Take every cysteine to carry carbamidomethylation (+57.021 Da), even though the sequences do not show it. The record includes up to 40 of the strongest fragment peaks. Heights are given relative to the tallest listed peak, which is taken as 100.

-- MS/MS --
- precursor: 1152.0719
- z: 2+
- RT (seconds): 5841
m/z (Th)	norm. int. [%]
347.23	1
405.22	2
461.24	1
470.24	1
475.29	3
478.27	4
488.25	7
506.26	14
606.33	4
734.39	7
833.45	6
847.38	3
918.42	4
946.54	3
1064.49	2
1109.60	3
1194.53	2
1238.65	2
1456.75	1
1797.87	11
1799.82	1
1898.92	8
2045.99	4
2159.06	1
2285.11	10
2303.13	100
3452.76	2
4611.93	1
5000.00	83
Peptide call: SGLFTPDEAFEYIVQM[Oxidation]QIAK
Estimated probability: 98%
Other candidates: none
Chemical formula: C105H159N23O33S | Theoretical neutral mass: 2302.1191 Da | Precursor error: +4.4 ppm | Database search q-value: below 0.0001 | Precursor neutral mass: 2302.129 Da
Assignments: 606.33: y5; 734.39: y6; 833.45: y7; 946.54: y8; 1109.60: y9; 1238.65: y10; 1456.75: y12; 1797.87: y15; 1898.92: y16; 2045.99: y17; 2159.06: y18; 405.22: b4; 506.26: b5; 847.38: b8; 918.42: b9; 1194.53: b11; 488.25: b5-18; 478.27: a5; 2303.13: precursor

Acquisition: The biological source of the sample is Adineta vaga. Experimental condition: material: whole animal soluble protein extract. Protein cleavage by trypsin. The measurements were made on timsTOF Pro.